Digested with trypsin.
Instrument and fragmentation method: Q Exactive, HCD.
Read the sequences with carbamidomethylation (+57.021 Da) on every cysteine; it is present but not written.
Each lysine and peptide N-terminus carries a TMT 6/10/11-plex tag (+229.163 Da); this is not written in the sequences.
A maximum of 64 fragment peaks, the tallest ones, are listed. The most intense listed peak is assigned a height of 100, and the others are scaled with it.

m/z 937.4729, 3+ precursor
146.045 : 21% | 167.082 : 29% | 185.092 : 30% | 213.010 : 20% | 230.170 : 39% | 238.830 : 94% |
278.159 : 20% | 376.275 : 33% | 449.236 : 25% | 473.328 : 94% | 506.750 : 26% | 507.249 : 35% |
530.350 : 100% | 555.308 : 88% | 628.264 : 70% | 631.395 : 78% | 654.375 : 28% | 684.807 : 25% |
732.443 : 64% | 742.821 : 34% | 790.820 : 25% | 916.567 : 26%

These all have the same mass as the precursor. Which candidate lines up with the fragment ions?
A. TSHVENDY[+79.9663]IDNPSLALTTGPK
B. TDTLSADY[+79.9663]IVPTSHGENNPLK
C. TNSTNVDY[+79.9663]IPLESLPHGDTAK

Answer: A

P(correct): 98%
Peak annotations: 376.275 [y1], 473.328 [y2], 530.350 [y3], 631.395 [y4], 732.443 [y5], 916.567 [y7], 555.308 [b3], 278.159 [b3++], 654.375 [b4], 449.236 [b6++], 506.750 [b7++], 628.264 [b8++], 684.807 [b9++], 790.820 [b11-NH3++], 167.082 [internal-PS-H2O], 185.092 [internal-PS], 230.170 [cleaved tag]